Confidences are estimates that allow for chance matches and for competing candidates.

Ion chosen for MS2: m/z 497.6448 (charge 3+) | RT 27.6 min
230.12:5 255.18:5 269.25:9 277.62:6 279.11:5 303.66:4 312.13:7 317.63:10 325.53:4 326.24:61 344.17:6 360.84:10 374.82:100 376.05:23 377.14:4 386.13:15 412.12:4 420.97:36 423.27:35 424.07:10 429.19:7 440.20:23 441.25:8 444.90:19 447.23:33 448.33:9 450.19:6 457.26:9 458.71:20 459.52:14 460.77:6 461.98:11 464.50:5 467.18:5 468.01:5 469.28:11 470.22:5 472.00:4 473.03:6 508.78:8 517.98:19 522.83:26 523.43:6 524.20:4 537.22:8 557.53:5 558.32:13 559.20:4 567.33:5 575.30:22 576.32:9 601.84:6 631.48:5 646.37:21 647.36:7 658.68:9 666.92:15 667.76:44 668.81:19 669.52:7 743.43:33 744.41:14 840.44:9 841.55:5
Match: [TMT6plex]-RAPPPPAQAK[TMT6plex] 99%
PTMs: a TMT 6/10/11-plex tag on the N-terminus and a TMT 6/10/11-plex tag on K10 | Molecular formula: C62[13C]8H117N17[15N]2O16 | Calculated monoisotopic mass: 1489.9135 Da | Error: -0.6 ppm | Bonds covered: 8 of 9 | Precursor neutral mass: 1489.913 Da | Order taken from the database: A9-K10
Peak annotations:
- 374.82: b5 2+
- 326.24: b4 2+
- 420.97: y6 2+
- 423.27: b6 2+
- 743.43: y5
- 447.23: y2
- 522.83: b8 2+
- 440.20: b2-NH3
- 575.30: y3
- 646.37: y4
- 458.71: b7 2+
- 517.98: y8 2+
- 386.13: b1
- 744.41: y5 iso1
- 558.32: b9 2+ or y3-NH3
- 469.28: y7 2+
- 457.26: b2
- 840.44: y6
- 448.33: y2 iso1
- 576.32: y3 iso1
- 441.25: b2-NH3 iso1
- 647.36: y4 iso1
- 277.62: b3 2+
- 841.55: y6 iso1

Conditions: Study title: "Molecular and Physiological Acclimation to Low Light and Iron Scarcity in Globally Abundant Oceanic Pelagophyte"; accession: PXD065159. The analysed material came from Pelagomonas calceolata. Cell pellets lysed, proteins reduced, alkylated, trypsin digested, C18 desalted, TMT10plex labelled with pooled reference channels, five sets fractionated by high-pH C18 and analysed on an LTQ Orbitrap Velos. The sample: strain: CCMP1756; material: cells; medium: Aquil synthetic seawater; mixed conditions: iron replete, deplete and resupply at high and low light, day and night, plus pooled reference; fraction: 3. The protease used was trypsin. Mass spectrometer LTQ Orbitrap Velos, fragmentation CID. MS2 resolution: low (0.5 m/z tolerance).